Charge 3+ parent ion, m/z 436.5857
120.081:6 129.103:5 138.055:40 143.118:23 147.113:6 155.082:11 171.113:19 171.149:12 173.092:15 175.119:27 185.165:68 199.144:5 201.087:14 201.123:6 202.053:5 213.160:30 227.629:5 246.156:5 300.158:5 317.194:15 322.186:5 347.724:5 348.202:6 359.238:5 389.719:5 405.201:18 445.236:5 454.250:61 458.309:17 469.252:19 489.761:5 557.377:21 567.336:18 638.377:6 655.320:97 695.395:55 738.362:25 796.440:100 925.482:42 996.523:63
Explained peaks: 175.12 = y1, 246.16 = y2, 317.19 = y3, 454.25 = y4, 227.63 = y4 2+, 567.34 = y5, 638.38 = y6, 695.40 = y7, 348.20 = y7 2+, 796.44 = y8, 925.48 = y9, 996.52 = y10, 213.16 = b2, 389.72 = y8-H2O 2+, 489.76 = y10-H2O 2+, 185.17 = a2, 143.12 = int. VA-CO, 171.11 = int. VA, 171.15 = int. VV-CO, 173.09 = int. AE-CO, 199.14 = int. VV, 201.09 = int. AE, 300.16 = int. VAE, 322.19 = int. ALH
Proposed peptides: {"LVVAETGALHAAR": "50%", "IVVAETGALHAAR": "50%"}
The sequence fits with Ile and with Leu.
Measured neutral mass: 1306.735 Da

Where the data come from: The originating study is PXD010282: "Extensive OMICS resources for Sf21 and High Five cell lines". Organisms in this study: Spodoptera frugiperda and Trichoplusia ni. Sample details: strain: High Five; material: cells; extract: tryptic peptides, high pH reversed-phase prefractionated; method: MaxQuant Andromeda peak list, HCD FTMS. The peptides result from digestion with trypsin. The peak lists were processed by MaxQuant, which moves fragments of known charge to their 1+ m/z.